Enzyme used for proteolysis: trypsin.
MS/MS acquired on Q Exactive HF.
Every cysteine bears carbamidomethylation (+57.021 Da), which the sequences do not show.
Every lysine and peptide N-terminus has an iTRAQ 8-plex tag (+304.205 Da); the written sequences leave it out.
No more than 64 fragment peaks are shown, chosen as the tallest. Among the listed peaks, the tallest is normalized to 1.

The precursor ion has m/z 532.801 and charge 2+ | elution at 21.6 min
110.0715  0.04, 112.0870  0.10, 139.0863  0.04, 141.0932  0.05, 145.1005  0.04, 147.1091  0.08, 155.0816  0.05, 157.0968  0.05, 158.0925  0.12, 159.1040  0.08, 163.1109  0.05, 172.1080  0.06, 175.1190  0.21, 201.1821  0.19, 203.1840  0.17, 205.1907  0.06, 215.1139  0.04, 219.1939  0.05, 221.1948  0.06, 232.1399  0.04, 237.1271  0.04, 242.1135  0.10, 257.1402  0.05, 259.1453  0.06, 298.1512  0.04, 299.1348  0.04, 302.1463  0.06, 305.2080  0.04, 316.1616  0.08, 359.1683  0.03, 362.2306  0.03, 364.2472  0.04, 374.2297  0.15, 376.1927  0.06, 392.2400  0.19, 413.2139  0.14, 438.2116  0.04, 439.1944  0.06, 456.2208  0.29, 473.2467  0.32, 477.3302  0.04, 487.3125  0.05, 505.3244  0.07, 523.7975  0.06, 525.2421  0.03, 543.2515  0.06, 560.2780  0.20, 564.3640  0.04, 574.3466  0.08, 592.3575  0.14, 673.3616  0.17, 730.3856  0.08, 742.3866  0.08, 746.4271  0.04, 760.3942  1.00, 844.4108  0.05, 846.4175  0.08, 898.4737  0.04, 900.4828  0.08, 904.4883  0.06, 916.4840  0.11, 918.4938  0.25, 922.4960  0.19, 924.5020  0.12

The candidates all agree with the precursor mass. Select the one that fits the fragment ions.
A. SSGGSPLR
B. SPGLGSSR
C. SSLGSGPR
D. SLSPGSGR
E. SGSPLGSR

D, namely SLSPGSGR. Matching b and y ions: 3 for A, 3 for B, 6 for C, 11 for D and 4 for E.

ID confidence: 99%
Marked peaks:
- 175.12: y1 +R
- 232.14: y2 +G
- 376.19: y4 +GS
- 473.25: y5 +P
- 237.13: y5^2
- 560.28: y6 +S
- 673.36: y7 +L
- 392.24: b1 +S
- 505.32: b2 +L
- 592.36: b3 +S
- 746.43: b5 +PG
- 158.09: y1-NH3
- 215.11: y2-NH3
- 302.15: y3-NH3
- 359.17: y4-NH3
- 456.22: y5-NH3
- 543.25: y6-NH3
- 487.31: b2-H2O
- 574.35: b3-H2O
- 364.25: a1
- 477.33: a2
- 564.36: a3
- 523.80: p-H2O^2
- 242.11: internal-SPG
- 299.13: internal-PGSG
- 112.09: imm R-NH3